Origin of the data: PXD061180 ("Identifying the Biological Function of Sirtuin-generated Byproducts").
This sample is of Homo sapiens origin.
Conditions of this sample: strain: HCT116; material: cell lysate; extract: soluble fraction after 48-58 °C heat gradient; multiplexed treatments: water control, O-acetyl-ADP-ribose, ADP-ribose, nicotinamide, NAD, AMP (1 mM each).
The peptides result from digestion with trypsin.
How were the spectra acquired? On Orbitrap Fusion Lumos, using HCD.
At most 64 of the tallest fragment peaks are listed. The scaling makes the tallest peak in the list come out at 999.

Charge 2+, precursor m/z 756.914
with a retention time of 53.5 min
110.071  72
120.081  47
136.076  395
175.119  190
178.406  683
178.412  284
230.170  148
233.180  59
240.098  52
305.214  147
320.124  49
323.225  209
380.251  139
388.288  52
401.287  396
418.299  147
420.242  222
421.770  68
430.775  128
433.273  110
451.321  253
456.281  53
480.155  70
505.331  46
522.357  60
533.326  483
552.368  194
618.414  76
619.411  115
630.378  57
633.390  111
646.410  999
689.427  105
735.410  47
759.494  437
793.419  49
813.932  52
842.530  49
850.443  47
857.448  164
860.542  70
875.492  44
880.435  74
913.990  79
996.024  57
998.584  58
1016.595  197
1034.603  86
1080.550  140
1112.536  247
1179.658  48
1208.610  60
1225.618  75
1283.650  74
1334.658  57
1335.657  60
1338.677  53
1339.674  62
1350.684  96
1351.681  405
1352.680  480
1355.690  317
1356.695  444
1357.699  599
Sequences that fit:
1. [TMTpro]-QTVC[Carbamidomethyl]GFDLLR	highly likely, 90%
Elemental formula: C60[13C]7H110N16[15N]2O19S; Calculated monoisotopic mass: 1511.8091 Da; Cleavages seen: 7 of 9; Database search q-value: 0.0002; Measured neutral mass: 1511.813 Da; Residues whose order the peaks leave open: T2-V3, F6-D7
What each peak is: 175.119 y(1), 401.287 y(3), 880.435 y(7), 1080.550 y(9), 433.273 b(1), 633.390 b(3), 793.419 b(4), 850.443 b(5), 1112.536 b(7), 1225.618 b(8), 120.081 immonium F, 305.214 tag ion